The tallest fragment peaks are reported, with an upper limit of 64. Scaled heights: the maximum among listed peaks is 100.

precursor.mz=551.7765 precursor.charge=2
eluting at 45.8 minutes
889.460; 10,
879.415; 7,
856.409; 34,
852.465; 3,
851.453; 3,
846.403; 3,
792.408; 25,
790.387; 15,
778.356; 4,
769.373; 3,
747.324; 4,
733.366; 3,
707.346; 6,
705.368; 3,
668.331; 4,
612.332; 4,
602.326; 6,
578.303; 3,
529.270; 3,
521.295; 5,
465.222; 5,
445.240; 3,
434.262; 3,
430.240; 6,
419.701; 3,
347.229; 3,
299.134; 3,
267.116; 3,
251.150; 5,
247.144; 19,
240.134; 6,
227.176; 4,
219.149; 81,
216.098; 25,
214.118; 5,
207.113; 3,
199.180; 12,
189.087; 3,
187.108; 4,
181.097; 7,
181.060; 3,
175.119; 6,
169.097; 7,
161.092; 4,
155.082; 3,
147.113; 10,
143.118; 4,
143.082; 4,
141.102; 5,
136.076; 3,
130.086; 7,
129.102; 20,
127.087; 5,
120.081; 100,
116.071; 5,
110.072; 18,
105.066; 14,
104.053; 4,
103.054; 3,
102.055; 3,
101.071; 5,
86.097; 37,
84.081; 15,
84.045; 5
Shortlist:
- FVSTM[Oxidation]SSSIK [secure, 99%]
Mods: oxidation on M5; Calculated mass: 1101.5376 Da; Error: +0.8 ppm; Matched intensity: 61%; Backbone bonds with an ion: 7 of 9; From protein: Core histone macro-H2A.1 (MACROH2A1, O75367); Position in protein: 335-344; Neutral mass: 1101.538 Da
Ions assigned: 147.113 (y1), 347.229 (y3), 434.262 (y4), 521.295 (y5), 668.331 (y6), 769.373 (y7), 856.409 (y8), 247.144 (b2), 129.102 (y1-18), 130.086 (y1-17), 792.408 (y8-64), 419.701 (y8-18(2+)), 219.149 (a2), 161.092 (int. ST-28), 169.097 (int. VS-18), 187.108 (int. VS), 189.087 (int. ST), 84.081 (immonium K-17), 86.097 (immonium L/I), 104.053 (immonium M), 120.081 (immonium F)

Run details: The sample was sourced from Homo sapiens. The fragmentation method was HCD.